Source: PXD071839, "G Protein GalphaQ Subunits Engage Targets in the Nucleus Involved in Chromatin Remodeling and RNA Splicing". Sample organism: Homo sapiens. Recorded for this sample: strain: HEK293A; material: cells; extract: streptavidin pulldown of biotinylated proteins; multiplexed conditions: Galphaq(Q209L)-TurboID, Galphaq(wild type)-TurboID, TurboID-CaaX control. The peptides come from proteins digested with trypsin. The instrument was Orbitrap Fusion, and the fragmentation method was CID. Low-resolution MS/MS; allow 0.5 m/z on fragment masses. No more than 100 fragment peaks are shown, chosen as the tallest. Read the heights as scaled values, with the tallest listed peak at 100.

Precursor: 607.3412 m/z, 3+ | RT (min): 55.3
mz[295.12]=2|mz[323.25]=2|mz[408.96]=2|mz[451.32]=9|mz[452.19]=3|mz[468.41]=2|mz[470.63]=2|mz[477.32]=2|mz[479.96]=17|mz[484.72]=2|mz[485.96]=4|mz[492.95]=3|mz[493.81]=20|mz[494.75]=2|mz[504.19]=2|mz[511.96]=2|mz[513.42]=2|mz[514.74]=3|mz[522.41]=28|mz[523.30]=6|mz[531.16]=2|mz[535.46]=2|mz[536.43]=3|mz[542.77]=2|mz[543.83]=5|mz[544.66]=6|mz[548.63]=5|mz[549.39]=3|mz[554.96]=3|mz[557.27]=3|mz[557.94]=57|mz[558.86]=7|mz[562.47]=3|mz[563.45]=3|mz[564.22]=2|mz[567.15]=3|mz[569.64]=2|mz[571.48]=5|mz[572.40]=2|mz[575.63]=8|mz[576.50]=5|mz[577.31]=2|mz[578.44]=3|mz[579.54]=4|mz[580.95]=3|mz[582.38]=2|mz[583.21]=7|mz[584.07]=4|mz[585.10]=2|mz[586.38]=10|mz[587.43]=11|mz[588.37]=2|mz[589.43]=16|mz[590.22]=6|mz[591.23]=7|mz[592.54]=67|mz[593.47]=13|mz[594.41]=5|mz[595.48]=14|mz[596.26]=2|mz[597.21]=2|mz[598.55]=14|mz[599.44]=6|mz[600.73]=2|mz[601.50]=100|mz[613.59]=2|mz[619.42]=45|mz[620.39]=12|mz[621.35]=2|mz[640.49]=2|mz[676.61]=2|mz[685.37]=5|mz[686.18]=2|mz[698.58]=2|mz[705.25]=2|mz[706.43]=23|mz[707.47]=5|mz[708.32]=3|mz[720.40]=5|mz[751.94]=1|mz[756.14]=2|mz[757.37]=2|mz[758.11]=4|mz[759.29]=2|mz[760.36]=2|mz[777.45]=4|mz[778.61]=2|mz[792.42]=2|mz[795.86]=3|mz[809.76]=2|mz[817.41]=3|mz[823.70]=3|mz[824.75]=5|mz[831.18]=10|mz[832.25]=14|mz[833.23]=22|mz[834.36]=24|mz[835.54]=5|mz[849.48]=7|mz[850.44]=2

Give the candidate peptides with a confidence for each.
[TMTpro]-TSTPTGHGASPAK[TMTpro]
Confidence in the match: confident
Other contenders: none found

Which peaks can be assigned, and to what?
592.54: b10-H2O^2 | 557.94: b9^2 | 619.42: y3 | 522.41: y2 | 706.43: y4 | 493.81: b7^2 | 620.39: y3 isotope | 451.32: y1 | 849.48: b6 | 523.30: y2 isotope | 707.47: y4 isotope | 777.45: y5 | 452.19: y1 isotope | 778.61: y5 isotope | 850.44: b6 isotope

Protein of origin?
Diacylglycerol lipase-alpha (DAGLA, Q9Y4D2), residues 1021 to 1033.

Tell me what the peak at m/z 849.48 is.
The annotation at m/z 849.48 is b6, which stands for the first 6 residues (TSTPTG), charge 1+.

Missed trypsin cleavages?
The peptide contains none.